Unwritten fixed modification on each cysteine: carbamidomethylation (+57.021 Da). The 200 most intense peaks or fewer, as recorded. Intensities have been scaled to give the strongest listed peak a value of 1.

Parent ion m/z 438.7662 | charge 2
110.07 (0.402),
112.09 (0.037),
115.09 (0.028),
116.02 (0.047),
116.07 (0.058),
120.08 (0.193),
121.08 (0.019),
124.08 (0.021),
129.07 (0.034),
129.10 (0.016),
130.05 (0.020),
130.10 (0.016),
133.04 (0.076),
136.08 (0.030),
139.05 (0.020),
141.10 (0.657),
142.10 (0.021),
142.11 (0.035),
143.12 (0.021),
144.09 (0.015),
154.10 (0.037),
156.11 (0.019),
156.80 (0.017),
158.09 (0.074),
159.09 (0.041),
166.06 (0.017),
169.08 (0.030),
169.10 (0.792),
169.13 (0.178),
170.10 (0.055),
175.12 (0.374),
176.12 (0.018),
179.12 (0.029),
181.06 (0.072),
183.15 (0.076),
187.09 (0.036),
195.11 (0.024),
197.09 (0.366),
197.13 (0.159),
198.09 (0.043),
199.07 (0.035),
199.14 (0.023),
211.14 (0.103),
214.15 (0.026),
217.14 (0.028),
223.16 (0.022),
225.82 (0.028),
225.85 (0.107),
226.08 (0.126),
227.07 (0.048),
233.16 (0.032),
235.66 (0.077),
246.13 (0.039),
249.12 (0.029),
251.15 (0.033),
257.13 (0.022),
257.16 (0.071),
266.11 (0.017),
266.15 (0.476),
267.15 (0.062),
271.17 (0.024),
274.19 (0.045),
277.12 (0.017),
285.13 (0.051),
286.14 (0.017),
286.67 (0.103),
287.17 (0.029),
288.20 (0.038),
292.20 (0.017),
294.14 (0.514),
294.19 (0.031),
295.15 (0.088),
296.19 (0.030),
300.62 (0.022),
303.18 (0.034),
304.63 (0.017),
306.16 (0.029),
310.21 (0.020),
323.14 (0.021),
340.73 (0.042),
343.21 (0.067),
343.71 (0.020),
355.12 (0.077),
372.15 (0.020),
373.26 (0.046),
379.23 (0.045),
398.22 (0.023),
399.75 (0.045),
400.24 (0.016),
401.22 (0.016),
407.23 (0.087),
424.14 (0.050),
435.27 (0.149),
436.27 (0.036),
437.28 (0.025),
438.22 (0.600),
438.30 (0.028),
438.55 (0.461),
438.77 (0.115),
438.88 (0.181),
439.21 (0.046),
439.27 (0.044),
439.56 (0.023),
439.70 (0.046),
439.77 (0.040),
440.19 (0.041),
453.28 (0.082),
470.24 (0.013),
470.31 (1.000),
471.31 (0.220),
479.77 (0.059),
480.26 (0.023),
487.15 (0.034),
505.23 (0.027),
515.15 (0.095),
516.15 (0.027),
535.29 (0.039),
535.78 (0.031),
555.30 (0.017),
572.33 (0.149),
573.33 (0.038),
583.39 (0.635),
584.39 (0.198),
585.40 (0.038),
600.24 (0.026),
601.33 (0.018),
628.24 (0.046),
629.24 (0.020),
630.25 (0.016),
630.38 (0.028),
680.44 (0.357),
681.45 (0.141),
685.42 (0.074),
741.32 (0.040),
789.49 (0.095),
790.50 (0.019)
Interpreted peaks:
  175.12 y1
  274.19 y2
  373.26 y3
  470.31 y4
  235.66 y4 2+
  583.39 y5
  680.44 y6
  340.73 y6 2+
  197.09 b2
  294.14 b3
  407.23 b4
  158.09 y1-NH3
  453.28 y4-NH3
  169.10 a2
  266.15 a3
  379.23 a4
  438.77 parent 2+
  169.13 internal-VP-CO
  183.15 internal-PL-CO
  197.13 internal-VP
  199.14 internal-VV
  211.14 internal-PL
  310.21 internal-VPL
  112.09 immonium R-NH3
  170.10 a2 isotope
  176.12 y1 isotope
  267.15 a3 isotope
  295.15 b3 isotope
  439.27 parent 2+ isotope
  439.77 parent 2+ 2nd isotope
  471.31 y4 isotope
  584.39 y5 isotope
  585.40 y5 2nd isotope
  681.45 y6 isotope
Rank 1: D[Dehydrated]VPLPVVR (90%)
Modifications: dehydration on D1; Molecular formula: C41H69N11O10; Error: -5.7 ppm; Intensity explained: 52%; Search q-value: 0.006; Protein match: Protein polybromo-1 (PBRM1, Q86U86); Protein's organism: Homo sapiens; Precursor neutral mass: 875.518 Da

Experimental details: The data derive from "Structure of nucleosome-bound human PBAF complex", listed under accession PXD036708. Taxon: Homo sapiens. Experimental condition: strain: Expi293F; material: purified recombinant PBAF complex bound to acetylated nucleosome; treatment: DSS cross-linking with ADP-BeF3. Digested with trypsin. Setup: Q Exactive, HCD.